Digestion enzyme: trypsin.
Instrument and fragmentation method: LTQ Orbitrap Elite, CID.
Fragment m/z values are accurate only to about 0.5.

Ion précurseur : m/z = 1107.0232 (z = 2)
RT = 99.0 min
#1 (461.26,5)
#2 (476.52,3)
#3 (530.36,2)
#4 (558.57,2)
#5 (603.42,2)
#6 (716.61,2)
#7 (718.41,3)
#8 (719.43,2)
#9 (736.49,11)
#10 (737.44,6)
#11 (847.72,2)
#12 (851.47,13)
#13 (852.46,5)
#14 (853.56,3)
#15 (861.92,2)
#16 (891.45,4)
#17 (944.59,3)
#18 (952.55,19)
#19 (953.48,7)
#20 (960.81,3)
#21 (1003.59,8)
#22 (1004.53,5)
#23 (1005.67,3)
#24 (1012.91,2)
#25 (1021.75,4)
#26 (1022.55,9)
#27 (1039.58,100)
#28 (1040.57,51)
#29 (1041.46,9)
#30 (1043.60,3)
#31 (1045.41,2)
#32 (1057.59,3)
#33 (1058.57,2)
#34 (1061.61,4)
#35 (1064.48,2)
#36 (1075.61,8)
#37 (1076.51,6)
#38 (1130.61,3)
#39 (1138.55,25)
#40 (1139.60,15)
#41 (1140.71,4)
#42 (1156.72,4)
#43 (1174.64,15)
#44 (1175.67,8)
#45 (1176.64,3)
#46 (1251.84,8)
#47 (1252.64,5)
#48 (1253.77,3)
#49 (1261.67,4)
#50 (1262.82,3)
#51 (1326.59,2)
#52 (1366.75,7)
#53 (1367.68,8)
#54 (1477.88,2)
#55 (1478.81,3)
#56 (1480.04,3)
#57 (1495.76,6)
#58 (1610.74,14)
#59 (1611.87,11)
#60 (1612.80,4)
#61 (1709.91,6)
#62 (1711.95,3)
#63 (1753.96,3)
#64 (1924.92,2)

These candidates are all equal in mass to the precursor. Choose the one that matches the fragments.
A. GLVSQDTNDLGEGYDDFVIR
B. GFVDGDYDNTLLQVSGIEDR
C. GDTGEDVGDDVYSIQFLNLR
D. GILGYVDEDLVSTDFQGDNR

Candidate D. For the b and y ions, the match counts are 2 for A, 2 for B, 3 for C and 20 for D.

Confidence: 99%
Identified fragments: y4 (461.26) | y6 (736.49) | y7 (851.47) | y8 (952.55) | y9 (1039.58) | y10 (1138.55) | y11 (1251.84) | y12 (1366.75) | y13 (1495.76) | y14 (1610.74) | y15 (1709.91) | b6 (603.42) | b10 (1075.61) | b11 (1174.64) | b12 (1261.67) | b14 (1477.88) | b18 (1924.92) | y13-NH3 (1478.81) | b9-H2O (944.59) | b10-H2O (1057.59) | b11-H2O (1156.72) | a5 (476.52) | y6 isotope (737.44) | y7 isotope (852.46) | y8 isotope (953.48) | y9 isotope (1040.57) | b10-H2O isotope (1058.57) | b10 isotope (1076.51) | y10 isotope (1139.60) | b11 isotope (1175.67) | y11 isotope (1252.64) | b12 isotope (1262.82) | y14 isotope (1611.87)